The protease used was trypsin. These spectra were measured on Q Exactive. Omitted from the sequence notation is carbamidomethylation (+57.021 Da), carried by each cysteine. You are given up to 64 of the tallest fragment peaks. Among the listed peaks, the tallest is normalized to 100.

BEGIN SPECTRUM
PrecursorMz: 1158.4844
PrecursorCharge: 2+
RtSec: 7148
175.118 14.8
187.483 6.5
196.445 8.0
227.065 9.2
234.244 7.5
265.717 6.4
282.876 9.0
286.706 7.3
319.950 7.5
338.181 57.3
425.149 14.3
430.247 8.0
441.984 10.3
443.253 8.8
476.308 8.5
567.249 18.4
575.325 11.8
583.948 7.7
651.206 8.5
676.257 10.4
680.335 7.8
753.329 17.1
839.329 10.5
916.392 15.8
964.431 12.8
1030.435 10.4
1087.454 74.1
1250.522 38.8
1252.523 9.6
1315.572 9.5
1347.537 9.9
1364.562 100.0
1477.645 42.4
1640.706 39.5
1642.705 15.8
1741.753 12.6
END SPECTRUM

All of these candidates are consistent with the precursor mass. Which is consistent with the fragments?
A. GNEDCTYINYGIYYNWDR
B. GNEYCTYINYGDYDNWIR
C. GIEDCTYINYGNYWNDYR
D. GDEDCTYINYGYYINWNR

Selected: C, GIEDCTYINYGNYWNDYR.

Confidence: 99%
Matched peaks: 1364.562 (y10+), 1087.454 (y8+), 338.181 (y2+), 1477.645 (y11+), 1640.706 (y12+), 1250.522 (y9+), 567.249 (y4+), 753.329 (y5+), 916.392 (y6+), 175.118 (y1+), 425.149 (int. CTY), 1741.753 (y13+), 839.329 (b7+), 1030.435 (y7+), 676.257 (b6+), 1347.537 (y10-NH3+)